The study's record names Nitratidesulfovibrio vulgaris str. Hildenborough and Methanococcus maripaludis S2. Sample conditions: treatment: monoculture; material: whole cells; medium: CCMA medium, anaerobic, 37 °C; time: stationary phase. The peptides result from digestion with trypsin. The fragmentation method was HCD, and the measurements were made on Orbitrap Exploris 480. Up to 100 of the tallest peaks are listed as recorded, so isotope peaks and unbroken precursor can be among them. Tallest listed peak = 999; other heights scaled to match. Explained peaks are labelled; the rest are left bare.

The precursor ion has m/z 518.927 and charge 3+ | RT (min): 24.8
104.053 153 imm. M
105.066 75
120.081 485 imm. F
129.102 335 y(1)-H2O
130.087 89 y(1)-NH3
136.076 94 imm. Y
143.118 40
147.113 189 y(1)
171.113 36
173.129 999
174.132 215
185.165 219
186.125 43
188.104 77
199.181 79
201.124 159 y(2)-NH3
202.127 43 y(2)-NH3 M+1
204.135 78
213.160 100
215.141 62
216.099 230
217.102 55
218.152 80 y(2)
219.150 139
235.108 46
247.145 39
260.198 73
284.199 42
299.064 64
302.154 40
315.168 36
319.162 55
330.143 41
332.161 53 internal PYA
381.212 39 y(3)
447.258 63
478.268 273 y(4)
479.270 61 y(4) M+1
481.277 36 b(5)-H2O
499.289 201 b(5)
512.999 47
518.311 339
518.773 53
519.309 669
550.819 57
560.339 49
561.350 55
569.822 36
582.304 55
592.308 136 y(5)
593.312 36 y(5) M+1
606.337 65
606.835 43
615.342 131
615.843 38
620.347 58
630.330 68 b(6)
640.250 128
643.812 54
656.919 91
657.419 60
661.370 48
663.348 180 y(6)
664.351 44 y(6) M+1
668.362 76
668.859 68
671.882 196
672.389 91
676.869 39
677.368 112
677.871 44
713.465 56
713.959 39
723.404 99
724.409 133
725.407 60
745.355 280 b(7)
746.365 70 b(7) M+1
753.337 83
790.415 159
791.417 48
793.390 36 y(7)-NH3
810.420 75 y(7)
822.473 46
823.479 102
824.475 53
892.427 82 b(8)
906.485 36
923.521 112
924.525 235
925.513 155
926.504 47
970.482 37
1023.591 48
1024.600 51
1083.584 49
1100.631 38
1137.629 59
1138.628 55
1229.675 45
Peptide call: KAVEAMDFANPYAK (prob. 99%)
Modified residues: none; Calculated mass: 1553.7548 Da; Explained intensity: 31%; Bond coverage: 9 of 13; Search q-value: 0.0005; Protein match: F420-dependent methylenetetrahydromethanopterin dehydrogenase (mtd, Q6M099); Residues: 181-194; Observed mass: 1553.759 Da